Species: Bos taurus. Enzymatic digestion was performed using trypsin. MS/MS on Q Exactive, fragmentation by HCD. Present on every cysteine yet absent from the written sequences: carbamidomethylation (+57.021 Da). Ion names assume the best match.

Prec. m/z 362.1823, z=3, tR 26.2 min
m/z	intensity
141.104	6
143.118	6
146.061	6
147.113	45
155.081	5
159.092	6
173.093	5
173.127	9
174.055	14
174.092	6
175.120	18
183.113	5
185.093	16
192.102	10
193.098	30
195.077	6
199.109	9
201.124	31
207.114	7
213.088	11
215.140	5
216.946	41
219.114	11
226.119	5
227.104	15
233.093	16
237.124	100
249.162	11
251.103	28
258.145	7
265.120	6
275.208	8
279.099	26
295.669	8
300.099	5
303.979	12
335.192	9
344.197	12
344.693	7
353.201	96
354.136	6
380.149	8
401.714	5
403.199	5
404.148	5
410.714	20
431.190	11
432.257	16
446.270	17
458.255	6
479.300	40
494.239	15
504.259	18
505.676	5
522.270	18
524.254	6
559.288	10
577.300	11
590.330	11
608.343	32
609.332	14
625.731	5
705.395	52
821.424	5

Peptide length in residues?
Peptide length = 9 residues.

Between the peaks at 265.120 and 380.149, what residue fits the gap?
Delta = 115.029; match: aspartate (D) (residue mass 115.027).

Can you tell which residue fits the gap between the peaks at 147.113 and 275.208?
Spacing 128.095 -> lysine (K), residue mass 128.095.

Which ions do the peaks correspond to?
237.12	a2
353.20	y6++
705.40	y6
147.11	y1
479.30	y4
608.34	y5
251.10	internal YD-CO
279.10	internal YD
410.71	y7++
185.09	internal DP-CO
227.10	internal PE
344.20	y6-H2O++
213.09	internal DP
590.33	y5-H2O
559.29	internal PEGFK
199.11	internal PE-CO
275.21	y2
380.15	b3
295.67	y5-H2O++
265.12	b2
401.71	y7-H2O++

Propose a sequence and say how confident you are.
{"TYDPEGFKK": "99%"}

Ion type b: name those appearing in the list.
b2 and b3.

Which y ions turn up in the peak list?
y1, y2, y4, y5, y6 and y7.

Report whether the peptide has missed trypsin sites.
Total missed: 1 (after K8).